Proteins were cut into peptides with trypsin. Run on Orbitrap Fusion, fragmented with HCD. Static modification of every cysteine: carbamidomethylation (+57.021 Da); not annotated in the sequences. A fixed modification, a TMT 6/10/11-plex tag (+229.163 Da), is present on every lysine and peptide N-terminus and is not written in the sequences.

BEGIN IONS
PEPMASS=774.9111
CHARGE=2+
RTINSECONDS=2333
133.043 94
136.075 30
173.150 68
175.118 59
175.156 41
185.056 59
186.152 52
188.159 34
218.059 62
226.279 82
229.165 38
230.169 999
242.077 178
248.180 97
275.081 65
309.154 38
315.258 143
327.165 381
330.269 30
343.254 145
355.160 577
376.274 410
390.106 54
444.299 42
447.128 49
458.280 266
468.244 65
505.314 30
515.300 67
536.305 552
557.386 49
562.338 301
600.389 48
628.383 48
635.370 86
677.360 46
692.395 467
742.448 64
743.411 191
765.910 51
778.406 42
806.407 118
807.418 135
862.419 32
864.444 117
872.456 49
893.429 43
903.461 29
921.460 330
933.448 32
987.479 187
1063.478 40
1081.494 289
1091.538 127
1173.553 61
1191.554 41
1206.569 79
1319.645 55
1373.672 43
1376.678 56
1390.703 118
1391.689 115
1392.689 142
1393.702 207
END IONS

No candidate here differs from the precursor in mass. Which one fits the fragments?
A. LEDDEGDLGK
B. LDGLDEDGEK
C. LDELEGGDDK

B. b and y ions matched to peaks: 4 for A, 15 for B and 6 for C.

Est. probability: 99%
Annotation: 230.17 = whole tag, 315.26 = a1, 343.25 = b1, 376.27 = y1, 458.28 = b2, 505.31 = y2, 515.30 = b3, 562.34 = y3, 600.39 = a4, 628.38 = b4, 677.36 = y4, 743.41 = b5, 765.91 = prec-H2O++, 806.41 = y5, 872.46 = b6, 987.48 = b7, 1091.54 = y8, 1173.55 = b9, 1206.57 = y9